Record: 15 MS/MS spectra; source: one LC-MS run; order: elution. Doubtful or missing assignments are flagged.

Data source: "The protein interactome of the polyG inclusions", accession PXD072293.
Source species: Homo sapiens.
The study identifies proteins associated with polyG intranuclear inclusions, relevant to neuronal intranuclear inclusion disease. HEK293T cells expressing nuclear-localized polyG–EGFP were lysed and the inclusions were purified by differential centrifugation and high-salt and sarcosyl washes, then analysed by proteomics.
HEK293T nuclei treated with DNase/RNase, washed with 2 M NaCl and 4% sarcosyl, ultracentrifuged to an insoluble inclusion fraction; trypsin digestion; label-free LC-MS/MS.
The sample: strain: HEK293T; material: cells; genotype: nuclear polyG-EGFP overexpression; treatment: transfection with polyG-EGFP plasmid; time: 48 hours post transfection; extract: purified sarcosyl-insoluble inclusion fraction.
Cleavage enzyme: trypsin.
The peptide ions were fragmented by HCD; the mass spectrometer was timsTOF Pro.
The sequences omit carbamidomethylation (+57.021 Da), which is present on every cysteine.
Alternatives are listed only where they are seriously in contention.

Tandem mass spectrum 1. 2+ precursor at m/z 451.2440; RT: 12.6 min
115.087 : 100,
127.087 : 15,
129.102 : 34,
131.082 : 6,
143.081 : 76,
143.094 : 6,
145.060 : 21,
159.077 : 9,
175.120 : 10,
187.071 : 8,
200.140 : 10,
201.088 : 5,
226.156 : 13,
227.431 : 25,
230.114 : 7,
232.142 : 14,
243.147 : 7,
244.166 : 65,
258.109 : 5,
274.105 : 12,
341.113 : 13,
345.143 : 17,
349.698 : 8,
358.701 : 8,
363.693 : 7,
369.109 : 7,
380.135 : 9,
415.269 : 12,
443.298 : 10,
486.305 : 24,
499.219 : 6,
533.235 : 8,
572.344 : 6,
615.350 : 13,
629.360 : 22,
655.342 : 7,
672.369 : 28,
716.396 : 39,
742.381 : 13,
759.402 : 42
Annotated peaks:
ion	m/z
a2	115.087
y1-18	129.102
AS-28 internal	131.082
b2	143.081
SG internal	145.060
AS internal	159.077
GE internal	187.071
EA internal	201.088
y2-18	226.156
b3	230.114
AK[+43.0058] internal	243.147
y2	244.166
GEA internal	258.109
SGE internal	274.105
ASGE internal	345.143
y3	415.269
y4	486.305
y5	615.350
y6-17	655.342
y6	672.369
y7-17	742.381
y7	759.402
Candidate sequences:
1. AASGEAK[+43.0058]PK (confidence 90%)
Formula: C37H64N12O14; Backbone bonds with an ion: 6 of 8; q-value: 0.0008

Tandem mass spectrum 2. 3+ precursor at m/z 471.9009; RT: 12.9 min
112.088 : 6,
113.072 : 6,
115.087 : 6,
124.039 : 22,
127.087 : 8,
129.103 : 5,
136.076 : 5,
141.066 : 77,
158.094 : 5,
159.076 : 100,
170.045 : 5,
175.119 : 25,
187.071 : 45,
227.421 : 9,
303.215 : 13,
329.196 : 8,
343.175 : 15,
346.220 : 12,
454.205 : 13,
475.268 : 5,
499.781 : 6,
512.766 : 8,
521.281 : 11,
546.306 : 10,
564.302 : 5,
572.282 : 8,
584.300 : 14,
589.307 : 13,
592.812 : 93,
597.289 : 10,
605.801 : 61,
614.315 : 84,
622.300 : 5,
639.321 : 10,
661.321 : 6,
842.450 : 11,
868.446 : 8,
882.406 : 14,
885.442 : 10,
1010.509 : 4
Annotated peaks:
ion	m/z
immonium R-17	112.088
y1-17	158.094
a2	159.076
y1	175.119
b2	187.071
y2-17	329.196
GER internal	343.175
y2	346.220
y3	475.268
y8-17(2+)	512.766
y8(2+)	521.281
y4-17	572.282
y4	589.307
y10-17(2+)	605.801
y10(2+)	614.315
Candidate sequences:
1. GEGERPAQNEK[+43.0058]R (confidence 85%)
Formula: C55H92N22O22; Backbone bonds with an ion: 6 of 11; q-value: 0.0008; Protein: Heterogeneous nuclear ribonucleoprotein M (HNRNPM, P52272)

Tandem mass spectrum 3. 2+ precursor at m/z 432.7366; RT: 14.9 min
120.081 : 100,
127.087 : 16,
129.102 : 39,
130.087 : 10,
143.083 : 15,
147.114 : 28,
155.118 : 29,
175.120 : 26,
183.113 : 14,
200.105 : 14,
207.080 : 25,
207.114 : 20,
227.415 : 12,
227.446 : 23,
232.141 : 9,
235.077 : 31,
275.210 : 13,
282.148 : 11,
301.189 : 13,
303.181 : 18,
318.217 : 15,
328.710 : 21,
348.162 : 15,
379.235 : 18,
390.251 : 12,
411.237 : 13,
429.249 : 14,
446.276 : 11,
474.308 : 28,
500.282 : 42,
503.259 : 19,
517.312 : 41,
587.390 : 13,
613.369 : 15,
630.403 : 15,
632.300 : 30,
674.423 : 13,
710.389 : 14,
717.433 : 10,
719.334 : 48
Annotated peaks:
ion	m/z
y1-18	129.102
y1-17	130.087
y1	147.114
a2	207.080
b2	235.077
y2-17	301.189
y2	318.217
b3	348.162
y3-17	429.249
y3	446.276
y4	517.312
y5-17	613.369
y5	630.403
y6	717.433
Candidate sequences:
1. M[+15.9949]SLAQK[+43.0058]K (confidence 90%)
Formula: C35H65N11O12S; Backbone bonds with an ion: 6 of 6; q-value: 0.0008; Protein: Large ribosomal subunit protein uL18 (RPL5, P46777)

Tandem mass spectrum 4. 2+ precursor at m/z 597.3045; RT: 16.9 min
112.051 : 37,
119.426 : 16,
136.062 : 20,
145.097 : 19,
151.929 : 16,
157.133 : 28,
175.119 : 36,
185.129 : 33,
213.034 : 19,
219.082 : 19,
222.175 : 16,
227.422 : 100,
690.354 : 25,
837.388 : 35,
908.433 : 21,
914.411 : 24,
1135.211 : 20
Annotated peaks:
ion	m/z
a2	157.133
y1	175.119
b2	185.129
y6	690.354
y7	837.388
y8	908.433
Candidate sequences:
1. LATAM[+15.9949]AGK[+43.0058]TDR (confidence 75%)

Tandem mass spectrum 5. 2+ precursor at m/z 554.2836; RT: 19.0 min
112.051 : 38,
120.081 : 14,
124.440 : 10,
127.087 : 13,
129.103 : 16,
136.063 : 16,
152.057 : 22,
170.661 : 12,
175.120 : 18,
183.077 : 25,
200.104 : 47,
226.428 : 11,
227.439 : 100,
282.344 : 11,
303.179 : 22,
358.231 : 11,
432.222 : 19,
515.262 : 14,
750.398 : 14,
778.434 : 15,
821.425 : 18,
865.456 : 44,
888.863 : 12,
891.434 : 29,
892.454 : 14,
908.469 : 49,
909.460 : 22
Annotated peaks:
ion	m/z
immonium F	120.081
y1	175.120
b2-17	183.077
b2	200.104
y2	303.179
y3	432.222
y5	750.398
y6	821.425
y7-17	891.434
y7	908.469
Candidate sequences:
1. AQSAFK[+43.0058]EQR (confidence 90%)
Formula: C46H74N16O16; Backbone bonds with an ion: 6 of 8; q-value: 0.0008; Protein: Cytoskeleton-associated protein 2 (CKAP2, Q8WWK9)

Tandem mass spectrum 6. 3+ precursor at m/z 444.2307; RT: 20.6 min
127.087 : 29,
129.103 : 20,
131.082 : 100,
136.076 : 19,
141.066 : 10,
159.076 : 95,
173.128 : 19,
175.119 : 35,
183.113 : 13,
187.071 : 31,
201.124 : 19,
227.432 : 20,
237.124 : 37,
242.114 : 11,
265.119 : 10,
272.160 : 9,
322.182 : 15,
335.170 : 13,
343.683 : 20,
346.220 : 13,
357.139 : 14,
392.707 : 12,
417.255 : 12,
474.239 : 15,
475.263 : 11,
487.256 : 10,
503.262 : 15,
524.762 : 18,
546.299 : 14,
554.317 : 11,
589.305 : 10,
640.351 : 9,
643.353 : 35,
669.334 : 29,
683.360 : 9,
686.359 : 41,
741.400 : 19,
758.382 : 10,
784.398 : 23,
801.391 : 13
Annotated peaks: none
Candidate sequences: unknown

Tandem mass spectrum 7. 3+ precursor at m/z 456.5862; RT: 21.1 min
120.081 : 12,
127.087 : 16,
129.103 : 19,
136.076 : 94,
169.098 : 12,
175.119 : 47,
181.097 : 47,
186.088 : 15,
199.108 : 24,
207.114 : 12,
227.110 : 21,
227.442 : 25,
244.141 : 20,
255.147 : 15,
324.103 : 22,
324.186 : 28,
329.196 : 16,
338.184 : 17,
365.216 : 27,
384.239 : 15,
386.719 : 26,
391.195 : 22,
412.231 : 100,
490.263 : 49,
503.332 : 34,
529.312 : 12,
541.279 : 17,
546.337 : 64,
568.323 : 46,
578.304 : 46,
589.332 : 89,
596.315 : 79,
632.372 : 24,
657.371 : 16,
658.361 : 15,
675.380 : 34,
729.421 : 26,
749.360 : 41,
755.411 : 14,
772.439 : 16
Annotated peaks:
ion	m/z
PA internal	169.098
y1	175.119
b2-17	227.110
b2	244.141
b5(2+)	255.147
y2-17	329.196
b7-18(2+)	338.184
a4	384.239
y6(2+)	386.719
b4	412.231
y4-17	529.312
y4	546.337
a6	568.323
b6-18	578.304
b6	596.315
y5-18	657.371
y5-17	658.361
y5	675.380
y6-17	755.411
y6	772.439
Candidate sequences:
1. SRPAPSPESIK[+43.0058]R (confidence 90%)
Formula: C57H98N20O19; Backbone bonds with an ion: 7 of 11; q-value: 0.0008; Protein: ATP-dependent RNA helicase DDX54 (DDX54, Q8TDD1)

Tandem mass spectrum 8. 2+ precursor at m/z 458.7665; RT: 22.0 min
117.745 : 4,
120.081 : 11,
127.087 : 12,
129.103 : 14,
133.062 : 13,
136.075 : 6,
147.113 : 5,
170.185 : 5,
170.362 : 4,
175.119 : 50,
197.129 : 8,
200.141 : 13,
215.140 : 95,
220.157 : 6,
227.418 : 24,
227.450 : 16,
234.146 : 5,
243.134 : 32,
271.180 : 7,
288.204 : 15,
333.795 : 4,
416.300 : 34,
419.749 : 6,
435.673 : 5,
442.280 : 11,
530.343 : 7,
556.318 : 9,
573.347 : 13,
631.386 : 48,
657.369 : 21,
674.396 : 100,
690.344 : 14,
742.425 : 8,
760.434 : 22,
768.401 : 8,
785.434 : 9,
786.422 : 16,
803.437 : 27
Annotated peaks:
ion	m/z
y1	175.119
a2	215.140
b2	243.134
y2-17	271.180
y2	288.204
y3-17	442.280
y4-17	556.318
y4	573.347
y5-17	657.369
y5	674.396
y6-18	785.434
y6	803.437
Candidate sequences:
1. LETNK[+43.0058]LR (confidence 80%)

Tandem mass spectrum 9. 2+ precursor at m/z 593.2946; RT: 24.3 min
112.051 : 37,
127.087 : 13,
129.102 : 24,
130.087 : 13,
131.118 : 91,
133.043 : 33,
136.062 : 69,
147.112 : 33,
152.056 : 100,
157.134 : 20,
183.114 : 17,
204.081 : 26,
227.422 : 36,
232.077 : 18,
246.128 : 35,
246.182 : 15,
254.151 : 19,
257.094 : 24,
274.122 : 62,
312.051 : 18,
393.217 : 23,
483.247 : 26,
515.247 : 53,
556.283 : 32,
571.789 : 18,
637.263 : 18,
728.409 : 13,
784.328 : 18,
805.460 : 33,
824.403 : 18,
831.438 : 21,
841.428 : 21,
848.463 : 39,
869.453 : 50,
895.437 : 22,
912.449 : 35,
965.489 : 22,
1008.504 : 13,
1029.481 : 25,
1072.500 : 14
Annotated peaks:
ion	m/z
y1-18	129.102
y1-17	130.087
immonium C(cam)	133.043
y1	147.112
a2	246.128
y2	246.182
b2	274.122
y3	393.217
y4	556.283
y6-17	824.403
y6	841.428
y7-64	848.463
y7-17	895.437
y7	912.449
y8	1072.500
Candidate sequences:
1. ICANK[+43.0058]YM[+15.9949]VK (confidence 90%)
Formula: C50H84N14O15S2; Backbone bonds with an ion: 7 of 8; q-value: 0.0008

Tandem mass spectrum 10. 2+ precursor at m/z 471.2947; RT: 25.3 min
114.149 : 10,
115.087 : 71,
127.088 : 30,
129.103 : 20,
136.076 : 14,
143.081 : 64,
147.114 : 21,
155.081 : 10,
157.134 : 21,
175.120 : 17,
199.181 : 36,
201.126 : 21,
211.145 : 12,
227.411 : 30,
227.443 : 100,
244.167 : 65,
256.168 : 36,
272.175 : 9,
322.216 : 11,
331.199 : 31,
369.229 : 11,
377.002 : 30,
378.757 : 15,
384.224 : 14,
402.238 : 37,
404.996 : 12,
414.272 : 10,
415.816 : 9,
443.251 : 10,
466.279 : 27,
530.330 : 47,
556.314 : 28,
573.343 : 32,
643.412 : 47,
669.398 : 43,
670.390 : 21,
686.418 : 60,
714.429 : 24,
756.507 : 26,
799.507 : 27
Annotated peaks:
ion	m/z
a2	115.087
y1-18	129.103
b2	143.081
y1	147.114
y2	244.167
b3	256.168
y3	331.199
y4-18	384.224
y4	402.238
y5-17	556.314
y5	573.343
y6-17	669.398
y6	686.418
y7	799.507
Candidate sequences:
1. AALLK[+43.0058]ASPK (confidence 90%)
Formula: C42H76N12O12; Backbone bonds with an ion: 7 of 8; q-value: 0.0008; Protein: Large ribosomal subunit protein eL14 (RPL14, P50914)

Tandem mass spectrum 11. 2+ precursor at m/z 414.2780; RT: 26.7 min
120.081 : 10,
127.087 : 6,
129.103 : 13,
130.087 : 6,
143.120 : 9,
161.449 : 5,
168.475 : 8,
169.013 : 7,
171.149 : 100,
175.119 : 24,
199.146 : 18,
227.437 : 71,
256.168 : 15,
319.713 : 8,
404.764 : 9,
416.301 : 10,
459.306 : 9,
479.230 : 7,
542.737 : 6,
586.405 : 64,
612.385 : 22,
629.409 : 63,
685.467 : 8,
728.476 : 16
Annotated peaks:
ion	m/z
a2	171.149
y1	175.119
b2	199.146
b3	256.168
y3	459.306
y5-17	612.385
y5	629.409
y6	728.476
Candidate sequences:
1. VVGIIK[+43.0058]R (confidence 90%)
Formula: C37H70N12O9; Backbone bonds with an ion: 5 of 6; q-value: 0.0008; Protein: Exosome complex exonuclease RRP44 (DIS3, Q9Y2L1)

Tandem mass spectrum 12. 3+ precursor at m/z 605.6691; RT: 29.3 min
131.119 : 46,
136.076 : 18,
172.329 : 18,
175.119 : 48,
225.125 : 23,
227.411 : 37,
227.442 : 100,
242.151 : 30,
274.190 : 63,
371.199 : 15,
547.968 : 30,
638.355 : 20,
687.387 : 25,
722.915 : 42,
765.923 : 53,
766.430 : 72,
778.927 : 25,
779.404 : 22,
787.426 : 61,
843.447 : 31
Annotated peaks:
ion	m/z
immonium Y	136.076
y1	175.119
b2-17	225.125
b2	242.151
y2	274.190
b3	371.199
y11(2+)	687.387
y12(2+)	722.915
y13-17(2+)	778.927
y13(2+)	787.426
Candidate sequences:
1. IQEAVYK[+43.0058]NVRPAEVR (confidence 30%)

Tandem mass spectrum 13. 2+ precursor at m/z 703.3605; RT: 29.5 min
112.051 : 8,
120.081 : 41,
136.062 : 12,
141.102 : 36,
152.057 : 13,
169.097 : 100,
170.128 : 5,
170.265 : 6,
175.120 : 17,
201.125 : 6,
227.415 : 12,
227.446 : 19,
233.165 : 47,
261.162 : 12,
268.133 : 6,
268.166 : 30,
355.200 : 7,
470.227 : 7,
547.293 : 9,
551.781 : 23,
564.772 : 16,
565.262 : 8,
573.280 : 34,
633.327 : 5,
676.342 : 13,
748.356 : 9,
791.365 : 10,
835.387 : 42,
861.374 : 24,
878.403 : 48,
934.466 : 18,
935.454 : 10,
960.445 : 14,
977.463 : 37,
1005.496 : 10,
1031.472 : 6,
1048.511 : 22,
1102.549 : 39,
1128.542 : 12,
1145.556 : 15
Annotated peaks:
ion	m/z
immonium F	120.081
PA-28 internal	141.102
PA internal	169.097
y1	175.120
a2	233.165
b2	261.162
PAV internal	268.166
PAVS internal	355.200
PAVSD internal	470.227
y4	547.293
y10-17(2+)	564.772
y10(2+)	573.280
y5	676.342
y6	791.365
y7-17	861.374
y7	878.403
y8-17	960.445
y8	977.463
y9-17	1031.472
y9	1048.511
y10-17	1128.542
y10	1145.556
Candidate sequences:
1. FLPAVSDENSK[+43.0058]R (confidence 85%)
Formula: C60H96N18O21; Backbone bonds with an ion: 8 of 11; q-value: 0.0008; Protein: 28S rRNA (cytosine(4447)-C(5))-methyltransferase (NOP2, P46087)

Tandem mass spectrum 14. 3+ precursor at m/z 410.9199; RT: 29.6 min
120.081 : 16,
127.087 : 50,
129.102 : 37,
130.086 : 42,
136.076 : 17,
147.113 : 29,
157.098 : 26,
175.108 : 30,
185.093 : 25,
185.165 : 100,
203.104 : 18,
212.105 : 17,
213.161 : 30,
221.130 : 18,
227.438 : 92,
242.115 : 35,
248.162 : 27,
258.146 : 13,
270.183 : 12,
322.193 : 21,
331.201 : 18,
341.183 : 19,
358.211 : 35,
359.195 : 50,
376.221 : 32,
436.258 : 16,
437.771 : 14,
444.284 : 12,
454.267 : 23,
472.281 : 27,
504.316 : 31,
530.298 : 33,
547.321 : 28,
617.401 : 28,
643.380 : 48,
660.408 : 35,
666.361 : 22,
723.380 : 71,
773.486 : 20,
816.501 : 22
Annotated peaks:
ion	m/z
y1-18	129.102
y1-17	130.086
y1	147.113
GV internal	157.098
TT-28 internal	175.108
TT-18 internal	185.093
a2	185.165
TT internal	203.104
b2	213.161
y2	248.162
TGV internal	258.146
GVL internal	270.183
y5-17(2+)	322.193
y3-18	358.211
y3-17	359.195
y3	376.221
a5	444.284
b5-18	454.267
b5	472.281
y4-17	530.298
y4	547.321
y5-17	643.380
y5	660.408
y7	816.501
Candidate sequences:
1. LVTTGVLK[+43.0058]QTK (confidence 90%)
Formula: C54H99N15O17; Backbone bonds with an ion: 8 of 10; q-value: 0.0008; Protein: Histone H1.0 (H1-0, P07305)

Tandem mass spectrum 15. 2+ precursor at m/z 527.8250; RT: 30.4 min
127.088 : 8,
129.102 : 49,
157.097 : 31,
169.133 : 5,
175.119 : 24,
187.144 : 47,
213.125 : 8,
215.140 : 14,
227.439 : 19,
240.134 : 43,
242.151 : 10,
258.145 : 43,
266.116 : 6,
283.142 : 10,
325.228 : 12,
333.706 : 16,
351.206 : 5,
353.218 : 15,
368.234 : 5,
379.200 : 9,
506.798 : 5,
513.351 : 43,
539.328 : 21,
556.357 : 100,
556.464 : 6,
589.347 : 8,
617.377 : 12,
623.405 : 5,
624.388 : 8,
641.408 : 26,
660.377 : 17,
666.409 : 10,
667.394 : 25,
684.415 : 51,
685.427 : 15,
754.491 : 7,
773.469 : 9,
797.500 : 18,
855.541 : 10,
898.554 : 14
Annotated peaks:
ion	m/z
a2	129.102
b2	157.097
y1	175.119
TI-28 internal	187.144
TI internal	215.140
b3-18	240.134
IQ internal	242.151
b3	258.145
b4-18	353.218
y4-17	539.328
y4	556.357
y5-17	667.394
y5	684.415
y6	797.500
y7	898.554
Candidate sequences:
1. GVTIQPLK[+43.0058]R (confidence 90%)
Formula: C46H83N15O13; Backbone bonds with an ion: 5 of 8; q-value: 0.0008; Protein: Large ribosomal subunit protein uL15m (MRPL15, Q9P015)